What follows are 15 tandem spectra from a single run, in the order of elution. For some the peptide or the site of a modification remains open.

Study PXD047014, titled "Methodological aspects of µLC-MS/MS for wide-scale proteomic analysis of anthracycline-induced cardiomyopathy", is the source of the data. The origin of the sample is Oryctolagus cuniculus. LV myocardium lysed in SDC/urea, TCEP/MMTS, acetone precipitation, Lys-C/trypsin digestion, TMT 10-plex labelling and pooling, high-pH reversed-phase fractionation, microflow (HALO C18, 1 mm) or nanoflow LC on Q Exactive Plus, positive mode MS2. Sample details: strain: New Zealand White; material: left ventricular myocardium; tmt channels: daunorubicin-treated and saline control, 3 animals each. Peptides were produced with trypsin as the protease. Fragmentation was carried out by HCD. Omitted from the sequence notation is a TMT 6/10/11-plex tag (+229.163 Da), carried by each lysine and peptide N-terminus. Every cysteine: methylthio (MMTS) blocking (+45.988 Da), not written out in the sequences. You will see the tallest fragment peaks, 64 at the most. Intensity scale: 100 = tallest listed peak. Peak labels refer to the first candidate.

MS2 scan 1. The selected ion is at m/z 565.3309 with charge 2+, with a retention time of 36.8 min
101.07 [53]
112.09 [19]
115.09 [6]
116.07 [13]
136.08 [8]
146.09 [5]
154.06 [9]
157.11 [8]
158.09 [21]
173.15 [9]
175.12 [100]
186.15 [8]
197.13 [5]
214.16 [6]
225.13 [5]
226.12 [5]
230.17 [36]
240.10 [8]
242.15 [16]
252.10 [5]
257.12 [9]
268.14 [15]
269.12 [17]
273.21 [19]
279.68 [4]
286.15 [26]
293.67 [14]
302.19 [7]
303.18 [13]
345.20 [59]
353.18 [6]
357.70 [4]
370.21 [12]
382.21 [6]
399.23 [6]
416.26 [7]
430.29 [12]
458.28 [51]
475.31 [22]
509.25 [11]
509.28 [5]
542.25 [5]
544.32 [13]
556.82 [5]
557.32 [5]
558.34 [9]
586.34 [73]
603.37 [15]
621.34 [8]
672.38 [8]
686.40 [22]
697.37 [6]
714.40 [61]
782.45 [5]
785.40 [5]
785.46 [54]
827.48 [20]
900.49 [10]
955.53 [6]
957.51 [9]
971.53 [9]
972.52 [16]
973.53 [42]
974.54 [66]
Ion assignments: y1 +R (175.12) | y2 +Q (303.18) | y3 +L (416.26) | y4 +Q (544.32) | y5 +Q (672.38) | y6 +L (785.46) | b1 +D (345.20) | b2 +L (458.28) | b3 +Q (586.34) | b4 +Q (714.40) | b5 +L (827.48) | y1-H2O (157.11) | y1-NH3 (158.09) | y2-NH3 (286.15) | y3-NH3 (399.23) | b4-NH3 (697.37) | a2 (430.29) | a3 (558.34) | a4 (686.40) | precursor-NH3++ (556.82) | int. LQ-CO (214.16) | int. LQ (242.15) | int. QQ (257.12) | int. LQQ (370.21) | imm. Q (101.07) | imm. R-NH3 (112.09) | cleaved tag (230.17)
Candidate peptides: {"DLQQLQR": 0.90}
PTMs: only the fixed ones
Theoretical neutral mass: 1128.6454 Da
Mass error: +1.6 ppm
Bond coverage: 6 of 6
Measured neutral mass: 1128.647 Da

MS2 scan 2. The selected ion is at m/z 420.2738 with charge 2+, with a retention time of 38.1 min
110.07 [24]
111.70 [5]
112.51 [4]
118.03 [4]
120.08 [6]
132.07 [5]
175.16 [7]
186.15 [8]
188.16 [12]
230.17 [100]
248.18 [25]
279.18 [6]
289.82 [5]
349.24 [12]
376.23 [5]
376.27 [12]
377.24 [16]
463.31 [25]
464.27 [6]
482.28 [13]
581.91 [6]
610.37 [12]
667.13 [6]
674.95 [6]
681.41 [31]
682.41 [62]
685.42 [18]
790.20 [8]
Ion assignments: nothing assigned
Candidate peptides: no peptide assigned
Measured neutral mass: 838.533 Da

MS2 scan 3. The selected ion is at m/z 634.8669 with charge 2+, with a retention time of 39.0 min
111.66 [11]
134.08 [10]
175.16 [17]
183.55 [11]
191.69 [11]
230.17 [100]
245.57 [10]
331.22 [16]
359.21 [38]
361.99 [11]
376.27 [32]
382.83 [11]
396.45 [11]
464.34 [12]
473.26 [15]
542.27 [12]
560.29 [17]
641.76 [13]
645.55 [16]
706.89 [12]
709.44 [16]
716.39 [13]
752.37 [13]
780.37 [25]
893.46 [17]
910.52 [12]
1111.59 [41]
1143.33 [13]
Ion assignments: y1 +K (376.27) | y4 +GYL (709.44) | y6 +NS (910.52) | b1 +E (359.21) | b2 +N (473.26) | b3 +S (560.29) | b5 +GY (780.37) | b6 +L (893.46) | b3-H2O (542.27) | a1 (331.22) | a5 (752.37) | cleaved tag (230.17)
Candidate peptides: {"ENSGYLK": 0.60}
Measured neutral mass: 1267.719 Da

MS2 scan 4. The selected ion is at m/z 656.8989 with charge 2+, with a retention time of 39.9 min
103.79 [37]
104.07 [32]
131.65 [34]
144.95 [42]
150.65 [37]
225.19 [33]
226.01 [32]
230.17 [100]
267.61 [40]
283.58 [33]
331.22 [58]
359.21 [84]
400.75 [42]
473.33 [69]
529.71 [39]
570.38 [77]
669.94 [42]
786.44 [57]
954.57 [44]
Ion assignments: nothing assigned
Candidate peptides: not identified
Measured neutral mass: 1311.783 Da

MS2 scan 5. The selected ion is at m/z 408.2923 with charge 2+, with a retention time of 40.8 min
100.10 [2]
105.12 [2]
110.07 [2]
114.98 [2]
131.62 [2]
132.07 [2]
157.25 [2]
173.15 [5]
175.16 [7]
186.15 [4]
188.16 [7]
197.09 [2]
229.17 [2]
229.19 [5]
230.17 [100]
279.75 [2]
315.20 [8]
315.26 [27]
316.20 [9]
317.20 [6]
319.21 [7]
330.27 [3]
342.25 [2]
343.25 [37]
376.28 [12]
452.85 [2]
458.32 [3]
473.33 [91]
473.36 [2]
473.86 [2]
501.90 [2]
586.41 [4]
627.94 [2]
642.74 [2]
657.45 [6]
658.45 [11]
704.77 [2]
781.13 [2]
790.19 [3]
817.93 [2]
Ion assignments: nothing assigned
Candidate peptides: unknown
Measured neutral mass: 814.570 Da

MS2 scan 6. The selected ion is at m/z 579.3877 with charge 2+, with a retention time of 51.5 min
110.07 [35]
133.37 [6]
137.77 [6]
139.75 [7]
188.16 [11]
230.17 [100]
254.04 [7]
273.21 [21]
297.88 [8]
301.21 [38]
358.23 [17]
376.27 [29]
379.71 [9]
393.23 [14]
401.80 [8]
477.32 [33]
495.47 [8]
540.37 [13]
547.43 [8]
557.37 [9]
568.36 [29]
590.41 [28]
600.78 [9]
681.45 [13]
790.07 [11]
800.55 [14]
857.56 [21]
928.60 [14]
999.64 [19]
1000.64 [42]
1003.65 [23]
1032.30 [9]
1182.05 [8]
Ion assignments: y1 +K (376.27) | y2 +T (477.32) | y3 +L (590.41) | y5 +PI (800.55) | y6 +G (857.56) | b1 +A (301.21) | b2 +G (358.23) | b4 +PI (568.36) | b5 +L (681.45) | a1 (273.21) | a4 (540.37) | cleaved tag (230.17)
Candidate peptides: {"AGPILTK": 0.75}
Measured neutral mass: 1156.761 Da

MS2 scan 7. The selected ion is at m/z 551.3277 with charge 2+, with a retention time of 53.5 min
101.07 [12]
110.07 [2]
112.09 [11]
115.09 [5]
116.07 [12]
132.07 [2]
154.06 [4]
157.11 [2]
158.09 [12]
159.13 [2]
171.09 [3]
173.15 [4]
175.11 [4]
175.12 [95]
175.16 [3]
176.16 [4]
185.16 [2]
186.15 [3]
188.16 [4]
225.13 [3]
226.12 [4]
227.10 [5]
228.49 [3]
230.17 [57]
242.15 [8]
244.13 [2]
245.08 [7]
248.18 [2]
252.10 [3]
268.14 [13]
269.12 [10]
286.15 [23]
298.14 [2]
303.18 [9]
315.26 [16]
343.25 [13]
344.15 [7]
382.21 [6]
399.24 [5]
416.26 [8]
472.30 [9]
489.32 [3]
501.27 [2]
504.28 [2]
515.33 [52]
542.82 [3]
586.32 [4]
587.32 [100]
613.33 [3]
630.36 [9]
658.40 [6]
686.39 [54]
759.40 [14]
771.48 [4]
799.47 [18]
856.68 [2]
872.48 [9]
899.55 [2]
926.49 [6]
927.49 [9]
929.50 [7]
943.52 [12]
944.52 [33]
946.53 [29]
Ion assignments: y1 +R (175.12) | y2 +Q (303.18) | y3 +L (416.26) | y4 +V (515.33) | y5 +D (630.36) | y6 +E (759.40) | b1 +I (343.25) | b2 +E (472.30) | b3 +D (587.32) | b4 +V (686.39) | b5 +L (799.47) | y1-H2O (157.11) | y1-NH3 (158.09) | y2-NH3 (286.15) | y3-NH3 (399.24) | y5-NH3 (613.33) | a1 (315.26) | a4 (658.40) | a5 (771.48) | precursor-NH3++ (542.82) | int. LQ (242.15) | int. ED (245.08) | int. EDV (344.15) | imm. Q (101.07) | imm. R-NH3 (112.09) | cleaved tag (230.17)
Candidate peptides: {"IEDVLQR": 0.90}
PTMs: only the fixed ones
Theoretical neutral mass: 1100.6393 Da
Mass error: +1.4 ppm
Bond coverage: 6 of 6
Measured neutral mass: 1100.641 Da

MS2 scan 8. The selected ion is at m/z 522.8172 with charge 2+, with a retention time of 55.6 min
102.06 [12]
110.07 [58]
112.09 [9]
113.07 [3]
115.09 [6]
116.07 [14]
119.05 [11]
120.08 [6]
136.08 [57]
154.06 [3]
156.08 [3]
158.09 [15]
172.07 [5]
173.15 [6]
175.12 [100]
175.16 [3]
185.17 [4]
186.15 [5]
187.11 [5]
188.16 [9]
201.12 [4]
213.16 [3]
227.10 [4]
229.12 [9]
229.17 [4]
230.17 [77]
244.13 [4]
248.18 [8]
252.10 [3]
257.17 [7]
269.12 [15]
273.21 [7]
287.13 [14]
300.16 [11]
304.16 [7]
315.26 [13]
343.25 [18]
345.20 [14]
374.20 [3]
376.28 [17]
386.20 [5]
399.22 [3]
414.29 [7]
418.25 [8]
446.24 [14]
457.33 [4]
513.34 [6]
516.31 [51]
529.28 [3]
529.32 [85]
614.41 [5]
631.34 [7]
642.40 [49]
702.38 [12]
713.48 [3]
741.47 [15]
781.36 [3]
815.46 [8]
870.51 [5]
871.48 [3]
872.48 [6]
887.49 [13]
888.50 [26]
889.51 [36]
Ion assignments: y1 +R (175.12) | y2 +E (304.16) | y4 +LV (516.31) | y5 +D (631.34) | y6 +A (702.38) | b1 +L (343.25) | b2 +A (414.29) | b3 +D (529.32) | b4 +L (642.40) | b5 +V (741.47) | b6 +E (870.51) | y1-NH3 (158.09) | y2-NH3 (287.13) | y3-NH3 (386.20) | a1 (315.26) | a4 (614.41) | a5 (713.48) | int. LV-CO (185.17) | int. DL-CO (201.12) | int. LV (213.16) | int. DL (229.12) | int. ADL (300.16) | int. ADLV (399.22) | imm. E (102.06) | imm. R-NH3 (112.09) | cleaved tag (230.17)
Candidate peptides: {"LADLVER": 0.85}
PTMs: only the fixed ones
Theoretical neutral mass: 1043.6178 Da
Mass error: +2.0 ppm
Bond coverage: 6 of 6
Measured neutral mass: 1043.620 Da

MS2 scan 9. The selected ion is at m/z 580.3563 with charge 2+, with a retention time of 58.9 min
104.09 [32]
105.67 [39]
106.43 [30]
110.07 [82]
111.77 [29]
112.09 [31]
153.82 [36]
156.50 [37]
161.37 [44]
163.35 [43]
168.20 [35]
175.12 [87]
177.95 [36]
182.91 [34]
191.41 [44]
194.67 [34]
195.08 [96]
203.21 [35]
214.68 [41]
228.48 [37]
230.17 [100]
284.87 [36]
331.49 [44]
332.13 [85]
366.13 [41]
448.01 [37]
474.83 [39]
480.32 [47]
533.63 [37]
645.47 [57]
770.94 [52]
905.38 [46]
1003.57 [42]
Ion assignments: nothing assigned
Candidate peptides: no reliable match
Measured neutral mass: 1158.698 Da

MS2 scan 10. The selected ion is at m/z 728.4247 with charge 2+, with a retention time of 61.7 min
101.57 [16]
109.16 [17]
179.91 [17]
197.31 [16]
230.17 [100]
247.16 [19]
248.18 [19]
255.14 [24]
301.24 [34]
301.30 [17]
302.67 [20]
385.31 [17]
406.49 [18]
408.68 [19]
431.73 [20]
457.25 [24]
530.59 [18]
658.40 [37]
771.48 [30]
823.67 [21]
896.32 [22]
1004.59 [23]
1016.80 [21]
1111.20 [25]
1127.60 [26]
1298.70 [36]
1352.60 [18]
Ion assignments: nothing assigned
Candidate peptides: unidentified
Measured neutral mass: 1454.835 Da

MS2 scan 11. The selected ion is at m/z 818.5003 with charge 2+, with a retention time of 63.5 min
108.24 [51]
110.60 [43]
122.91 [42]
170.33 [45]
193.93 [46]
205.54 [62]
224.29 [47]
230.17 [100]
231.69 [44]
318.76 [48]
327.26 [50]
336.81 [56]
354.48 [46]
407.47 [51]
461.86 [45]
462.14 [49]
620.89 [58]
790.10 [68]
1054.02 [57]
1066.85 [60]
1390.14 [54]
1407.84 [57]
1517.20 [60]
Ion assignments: nothing assigned
Candidate peptides: unidentified
Measured neutral mass: 1634.986 Da

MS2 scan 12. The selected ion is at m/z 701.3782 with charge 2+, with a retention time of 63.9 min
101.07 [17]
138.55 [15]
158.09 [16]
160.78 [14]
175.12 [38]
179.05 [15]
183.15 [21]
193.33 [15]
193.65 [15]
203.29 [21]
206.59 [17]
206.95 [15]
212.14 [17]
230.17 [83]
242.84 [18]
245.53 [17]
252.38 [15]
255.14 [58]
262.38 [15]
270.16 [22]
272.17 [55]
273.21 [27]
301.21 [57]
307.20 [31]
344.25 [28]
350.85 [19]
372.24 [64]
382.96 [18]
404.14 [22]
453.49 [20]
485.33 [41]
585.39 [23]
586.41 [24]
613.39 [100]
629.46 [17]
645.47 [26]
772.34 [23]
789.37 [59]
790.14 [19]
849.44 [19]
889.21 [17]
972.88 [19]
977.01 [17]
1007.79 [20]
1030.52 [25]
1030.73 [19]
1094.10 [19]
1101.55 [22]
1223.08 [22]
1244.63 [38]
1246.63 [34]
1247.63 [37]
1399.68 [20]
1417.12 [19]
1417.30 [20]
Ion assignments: y1 +R (175.12) | y2 +P (272.17) | y7 (789.37) | y9 +LQ (1030.52) | y10 +A (1101.55) | b1 +A (301.21) | b2 +A (372.24) | b3 +L (485.33) | b4 +Q (613.39) | y1-NH3 (158.09) | y2-NH3 (255.14) | y3-NH3 (404.14) | y7-NH3 (772.34) | a1 (273.21) | a2 (344.25) | a4 (585.39) | imm. Q (101.07) | cleaved tag (230.17)
Candidate peptides: {"AALQPLASCPR": 0.65}
Measured neutral mass: 1400.742 Da

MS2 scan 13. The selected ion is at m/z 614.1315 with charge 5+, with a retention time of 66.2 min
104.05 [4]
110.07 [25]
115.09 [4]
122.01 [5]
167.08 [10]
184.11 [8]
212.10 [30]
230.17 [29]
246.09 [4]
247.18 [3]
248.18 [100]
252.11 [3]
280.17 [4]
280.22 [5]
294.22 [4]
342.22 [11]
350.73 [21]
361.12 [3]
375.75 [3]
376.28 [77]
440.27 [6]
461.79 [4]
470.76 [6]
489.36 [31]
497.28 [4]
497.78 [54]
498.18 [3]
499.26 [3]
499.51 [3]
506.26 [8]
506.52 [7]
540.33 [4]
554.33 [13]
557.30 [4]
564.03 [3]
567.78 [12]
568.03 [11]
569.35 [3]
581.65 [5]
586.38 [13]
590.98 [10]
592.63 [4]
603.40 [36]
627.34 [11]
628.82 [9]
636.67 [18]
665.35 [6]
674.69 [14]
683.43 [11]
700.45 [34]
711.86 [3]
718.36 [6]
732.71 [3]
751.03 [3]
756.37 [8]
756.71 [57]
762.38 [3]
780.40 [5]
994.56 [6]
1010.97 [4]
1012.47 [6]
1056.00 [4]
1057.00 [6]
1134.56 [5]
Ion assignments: y1 +K (376.28) | y2 +L (489.36) | y3 +N (603.40) | y4 +P (700.45) | y4++ (350.73) | b1++ +K (294.22) | b2++ +Y (375.75) | y3-NH3 (586.38) | y4-NH3 (683.43) | y4-NH3++ (342.22) | cleaved tag (230.17)
Candidate peptides: {"KYSSCSTIFLDDSTVSQPNLK": 0.75}
Measured neutral mass: 3065.621 Da

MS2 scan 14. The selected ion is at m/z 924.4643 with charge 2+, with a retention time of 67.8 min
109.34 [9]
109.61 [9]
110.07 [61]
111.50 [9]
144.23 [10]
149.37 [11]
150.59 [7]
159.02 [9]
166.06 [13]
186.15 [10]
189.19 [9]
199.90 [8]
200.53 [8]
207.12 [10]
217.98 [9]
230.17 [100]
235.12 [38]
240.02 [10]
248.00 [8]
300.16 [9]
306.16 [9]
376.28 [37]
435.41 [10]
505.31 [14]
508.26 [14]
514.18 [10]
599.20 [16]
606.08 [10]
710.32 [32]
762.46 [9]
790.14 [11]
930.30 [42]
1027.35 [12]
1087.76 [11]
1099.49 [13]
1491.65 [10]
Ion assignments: y1 +K (376.28) | y2 +E (505.31) | b2 +YD (508.26) | b4 +SD (710.32) | b7 +FQN (1099.49) | cleaved tag (230.17)
Candidate peptides: {"YDSDFQNMLEK": 0.80}
Measured neutral mass: 1846.914 Da

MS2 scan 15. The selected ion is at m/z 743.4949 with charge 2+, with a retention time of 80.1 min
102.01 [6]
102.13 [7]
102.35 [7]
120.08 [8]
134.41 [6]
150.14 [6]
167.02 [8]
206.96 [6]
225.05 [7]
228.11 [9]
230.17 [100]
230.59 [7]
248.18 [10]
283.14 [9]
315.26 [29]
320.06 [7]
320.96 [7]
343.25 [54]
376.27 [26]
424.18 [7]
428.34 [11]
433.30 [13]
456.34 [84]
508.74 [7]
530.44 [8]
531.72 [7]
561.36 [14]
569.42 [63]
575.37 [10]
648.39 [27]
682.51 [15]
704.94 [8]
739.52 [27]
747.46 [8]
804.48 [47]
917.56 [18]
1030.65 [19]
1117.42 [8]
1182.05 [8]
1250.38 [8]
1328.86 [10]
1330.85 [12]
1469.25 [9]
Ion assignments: y1 +K (376.27) | y5 (804.48) | y6 +I (917.56) | y7 +L (1030.65) | b1 +L (343.25) | b2 +L (456.34) | b3 +L (569.42) | b4 +I (682.51) | a1 (315.26) | a2 (428.34) | cleaved tag (230.17)
Candidate peptides: {"LLLILM(+15.99)PAK": 0.50}
Measured neutral mass: 1484.975 Da